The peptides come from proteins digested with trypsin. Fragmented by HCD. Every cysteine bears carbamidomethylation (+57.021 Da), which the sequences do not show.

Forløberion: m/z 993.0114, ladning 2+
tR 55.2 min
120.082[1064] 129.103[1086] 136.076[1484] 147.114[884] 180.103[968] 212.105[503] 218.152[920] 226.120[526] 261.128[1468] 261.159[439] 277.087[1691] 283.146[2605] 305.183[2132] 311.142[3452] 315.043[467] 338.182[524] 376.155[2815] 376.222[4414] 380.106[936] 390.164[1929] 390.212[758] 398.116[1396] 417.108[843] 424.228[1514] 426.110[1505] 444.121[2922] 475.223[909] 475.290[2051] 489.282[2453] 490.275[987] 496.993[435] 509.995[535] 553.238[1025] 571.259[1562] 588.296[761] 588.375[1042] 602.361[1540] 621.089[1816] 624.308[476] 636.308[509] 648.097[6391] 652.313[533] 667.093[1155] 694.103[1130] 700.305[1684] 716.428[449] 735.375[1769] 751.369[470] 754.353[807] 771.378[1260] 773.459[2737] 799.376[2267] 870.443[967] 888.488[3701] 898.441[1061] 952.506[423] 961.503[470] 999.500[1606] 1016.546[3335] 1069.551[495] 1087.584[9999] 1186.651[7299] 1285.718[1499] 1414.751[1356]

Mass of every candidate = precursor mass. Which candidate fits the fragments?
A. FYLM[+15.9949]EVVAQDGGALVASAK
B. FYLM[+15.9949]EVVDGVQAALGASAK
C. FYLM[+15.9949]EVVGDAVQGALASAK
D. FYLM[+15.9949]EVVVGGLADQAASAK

A, which is FYLM[+15.9949]EVVAQDGGALVASAK. Matches among the b and y ions: 20 for A, 14 for B, 14 for C and 14 for D.

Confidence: 0.99
What each peak is: 120.082 -> Imm-F, 129.103 -> y1-H2O, 136.076 -> Imm-Y, 147.114 -> y1, 218.152 -> y2, 261.128 -> int. LM[+15.9949], 277.087 -> int. M[+15.9949]E, 283.146 -> a2, 305.183 -> y3, 311.142 -> b2, 376.155 -> int. M[+15.9949]EV, 376.222 -> y4, 424.228 -> b3, 475.223 -> int. M[+15.9949]EVV, 475.290 -> y5, 553.238 -> int. YLM[+15.9949]E, 571.259 -> b4, 588.375 -> y6, 636.308 -> b5-CH4SO, 700.305 -> b5, 716.428 -> y8, 735.375 -> b6-CH4SO, 771.378 -> a6, 773.459 -> y9, 799.376 -> b6, 888.488 -> y10, 898.441 -> b7, 1016.546 -> y11, 1087.584 -> y12, 1186.651 -> y13, 1285.718 -> y14, 1414.751 -> y15